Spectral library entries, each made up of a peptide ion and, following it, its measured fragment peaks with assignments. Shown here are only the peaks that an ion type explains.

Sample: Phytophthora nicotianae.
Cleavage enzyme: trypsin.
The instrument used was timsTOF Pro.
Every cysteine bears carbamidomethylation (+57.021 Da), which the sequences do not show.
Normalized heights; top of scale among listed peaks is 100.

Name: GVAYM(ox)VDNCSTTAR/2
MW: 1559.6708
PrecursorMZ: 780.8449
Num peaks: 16
535.282 1 y(5)
538.234 4 b(5)
585.748 2 y(10)^2
637.302 2 b(6)
695.316 2 y(6)
748.839 2 precursor-64^2
752.327 1 b(7)
772.326 2 precursor-17^2
809.354 3 y(7)
924.386 9 y(8)
1023.453 6 y(9)
1170.493 3 y(10)
1333.570 9 y(11)
1387.581 2 y(12)-17
1404.583 12 y(12)
1560.680 100 precursor
Certainty: secure

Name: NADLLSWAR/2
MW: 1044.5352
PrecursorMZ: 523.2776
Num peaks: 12
201.125 2 internal-LS
301.118 6 b(3)
397.177 2 b(4)-17
414.200 8 b(4)
432.237 8 y(3)
509.278 7 b(5)-18
519.269 58 y(4)
527.284 3 b(5)
632.353 61 y(5)
745.443 41 y(6)
860.466 100 y(7)
931.507 19 y(8)
Certainty: secure

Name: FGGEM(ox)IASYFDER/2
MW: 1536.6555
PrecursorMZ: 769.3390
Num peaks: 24
304.164 3 y(2)
334.110 1 internal-GEM(ox)
419.189 1 y(3)
474.198 1 b(5)-64
538.198 5 b(5)
566.263 4 y(4)
587.284 3 b(6)-64
623.290 4 a(6)
633.275 1 b(6)-18
651.285 6 b(6)
658.321 2 b(7)-64
694.329 2 a(7)
722.321 6 b(7)
729.323 5 y(5)
816.356 17 y(6)
887.394 24 y(7)
972.408 2 b(9)
1000.476 8 y(8)
1083.518 1 y(9)-64
1147.511 6 y(9)
1269.583 1 y(11)-64
1333.586 4 y(11)
1390.595 4 y(12)
1537.670 100 precursor
Certainty: secure

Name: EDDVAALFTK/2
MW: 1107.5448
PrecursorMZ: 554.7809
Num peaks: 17
248.159 2 y(2)
342.096 10 b(3)-18
357.178 1 internal-DVAA
360.106 5 b(3)
441.163 11 b(4)-18
459.171 2 b(4)
508.314 13 y(4)
512.198 6 b(5)-18
579.352 40 y(5)
583.235 4 b(6)-18
601.252 1 b(6)
632.382 2 y(6)-18
650.390 100 y(6)
696.320 3 b(7)-18
749.458 22 y(7)
864.487 31 y(8)
979.513 10 y(9)
Certainty: secure